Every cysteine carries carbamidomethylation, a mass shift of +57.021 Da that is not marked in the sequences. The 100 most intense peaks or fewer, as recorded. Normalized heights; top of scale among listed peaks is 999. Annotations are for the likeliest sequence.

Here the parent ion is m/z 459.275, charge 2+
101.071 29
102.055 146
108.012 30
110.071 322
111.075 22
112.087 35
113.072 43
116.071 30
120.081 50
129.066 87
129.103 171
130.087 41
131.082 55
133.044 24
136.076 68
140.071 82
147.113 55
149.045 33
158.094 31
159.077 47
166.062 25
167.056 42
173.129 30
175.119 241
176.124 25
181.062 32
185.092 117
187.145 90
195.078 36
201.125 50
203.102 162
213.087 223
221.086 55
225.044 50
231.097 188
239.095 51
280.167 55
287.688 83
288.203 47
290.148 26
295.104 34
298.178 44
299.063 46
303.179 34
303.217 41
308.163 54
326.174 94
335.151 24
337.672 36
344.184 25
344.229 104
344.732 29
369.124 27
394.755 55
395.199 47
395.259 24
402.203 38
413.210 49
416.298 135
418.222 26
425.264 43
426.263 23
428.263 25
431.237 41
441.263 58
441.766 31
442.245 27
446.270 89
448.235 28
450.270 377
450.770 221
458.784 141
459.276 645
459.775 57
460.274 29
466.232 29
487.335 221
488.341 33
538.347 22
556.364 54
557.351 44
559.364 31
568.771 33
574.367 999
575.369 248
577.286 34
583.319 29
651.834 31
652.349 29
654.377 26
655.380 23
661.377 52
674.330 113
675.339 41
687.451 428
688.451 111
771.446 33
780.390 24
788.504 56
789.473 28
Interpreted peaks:
147.113	y1
303.217	y2
416.298	y3
487.335	y4
574.367	y5
287.688	y5(2+)
687.451	y6
344.229	y6(2+)
788.504	y7
394.755	y7(2+)
231.097	b2
344.184	b3
771.446	b7
129.103	y1-H2O
130.087	y1-NH3
556.364	y5-H2O
557.351	y5-NH3
213.087	b2-H2O
326.174	b3-H2O
413.210	b4-H2O
102.055	a1
203.102	a2
450.270	parent-H2O(2+)
459.276	parent(2+)
131.082	int(SA-CO)
159.077	int(SA)
173.129	int(IS-CO)
201.125	int(IS)
428.263	int(SALR)
112.087	immonium R-NH3
344.732	y6(2+) M+1
395.259	y7(2+) M+1
450.770	parent-H2O(2+) M+1
459.775	parent(2+) M+1
460.274	parent(2+) M+2
488.341	y4 M+1
575.369	y5 M+1
688.451	y6 M+1
Proposed sequence: ETISALRK [0.99]
Modifications: none
Residues the ladder does not order: none

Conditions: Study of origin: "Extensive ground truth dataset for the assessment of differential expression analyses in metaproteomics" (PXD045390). The digesting enzyme was trypsin. The spectra come from Orbitrap Exploris 480, and fragmentation was by HCD.